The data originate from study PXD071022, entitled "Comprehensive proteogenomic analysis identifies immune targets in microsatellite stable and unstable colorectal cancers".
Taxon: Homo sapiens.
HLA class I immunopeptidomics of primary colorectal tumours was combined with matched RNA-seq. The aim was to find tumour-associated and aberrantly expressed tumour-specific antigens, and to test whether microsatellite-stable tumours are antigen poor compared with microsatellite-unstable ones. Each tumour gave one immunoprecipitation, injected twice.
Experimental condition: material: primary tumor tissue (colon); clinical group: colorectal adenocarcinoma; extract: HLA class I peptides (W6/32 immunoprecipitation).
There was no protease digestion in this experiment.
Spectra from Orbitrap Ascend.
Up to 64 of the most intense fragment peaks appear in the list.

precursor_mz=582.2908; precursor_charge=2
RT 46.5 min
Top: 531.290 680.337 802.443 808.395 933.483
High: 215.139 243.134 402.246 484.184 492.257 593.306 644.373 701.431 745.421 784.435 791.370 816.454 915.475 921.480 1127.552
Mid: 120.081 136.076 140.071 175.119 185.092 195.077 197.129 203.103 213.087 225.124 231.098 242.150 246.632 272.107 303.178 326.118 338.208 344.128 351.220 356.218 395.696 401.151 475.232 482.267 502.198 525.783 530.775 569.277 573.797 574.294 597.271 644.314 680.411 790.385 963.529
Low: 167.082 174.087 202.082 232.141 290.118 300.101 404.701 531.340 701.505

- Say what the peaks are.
  m/z 175.119: y1
m/z 303.178: y2
m/z 402.246: y3
m/z 531.290: y4
m/z 644.373: y5
m/z 745.421: y6
m/z 802.443: y7
m/z 933.483: y8
m/z 231.098: b2
m/z 784.435: y7-H2O
m/z 915.475: y8-H2O
m/z 213.087: b2-H2O
m/z 344.128: b3-H2O
m/z 401.151: b4-H2O
m/z 502.198: b5-H2O
m/z 203.103: a2
m/z 272.107: int(TMG-H2O)
m/z 290.118: int(TMG)

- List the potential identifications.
  ETMGTIEVQR (confident, 99%)

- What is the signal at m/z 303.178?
  The peak at m/z 303.178 is assigned to y2, which represents the last 2 residues (QR), charge 1+.

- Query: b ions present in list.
  b2.